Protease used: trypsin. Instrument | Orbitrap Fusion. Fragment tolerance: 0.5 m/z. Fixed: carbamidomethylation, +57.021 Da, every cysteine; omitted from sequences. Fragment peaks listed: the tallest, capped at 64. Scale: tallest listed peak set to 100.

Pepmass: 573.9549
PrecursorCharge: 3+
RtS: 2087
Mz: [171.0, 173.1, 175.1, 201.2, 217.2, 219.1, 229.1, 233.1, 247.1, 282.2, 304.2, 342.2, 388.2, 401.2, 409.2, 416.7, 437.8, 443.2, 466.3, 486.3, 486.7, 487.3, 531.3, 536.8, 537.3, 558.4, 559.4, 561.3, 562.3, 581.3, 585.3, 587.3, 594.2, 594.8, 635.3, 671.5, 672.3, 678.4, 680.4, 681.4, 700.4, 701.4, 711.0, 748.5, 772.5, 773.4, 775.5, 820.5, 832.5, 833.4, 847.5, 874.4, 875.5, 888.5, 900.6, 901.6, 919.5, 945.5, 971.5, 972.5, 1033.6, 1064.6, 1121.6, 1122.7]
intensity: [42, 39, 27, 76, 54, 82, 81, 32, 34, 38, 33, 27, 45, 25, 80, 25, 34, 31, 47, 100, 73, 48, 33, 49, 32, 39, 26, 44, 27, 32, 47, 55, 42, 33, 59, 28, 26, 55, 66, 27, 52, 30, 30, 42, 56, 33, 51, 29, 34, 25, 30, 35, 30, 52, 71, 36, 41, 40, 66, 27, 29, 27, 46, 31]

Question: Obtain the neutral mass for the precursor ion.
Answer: First m/z − 1.00728, then × 3: 1718.843 Da.

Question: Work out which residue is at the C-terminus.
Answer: R, that is, arginine.

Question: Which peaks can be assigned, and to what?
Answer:
201.2 b3++
678.4 y5
587.3 b4
700.4 b5
888.5 b7
775.5 y6
919.5 y8
945.5 b8
832.5 y7
531.3 y4
701.4 b5 isotope
175.1 y1
416.7 y7++
401.2 b3

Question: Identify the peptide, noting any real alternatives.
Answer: DREWITSGPFQIDR, probability 0.99

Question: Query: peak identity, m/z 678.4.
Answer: m/z 678.4 is assigned as y5, that is, the last 5 residues (FQIDR), charge 1+.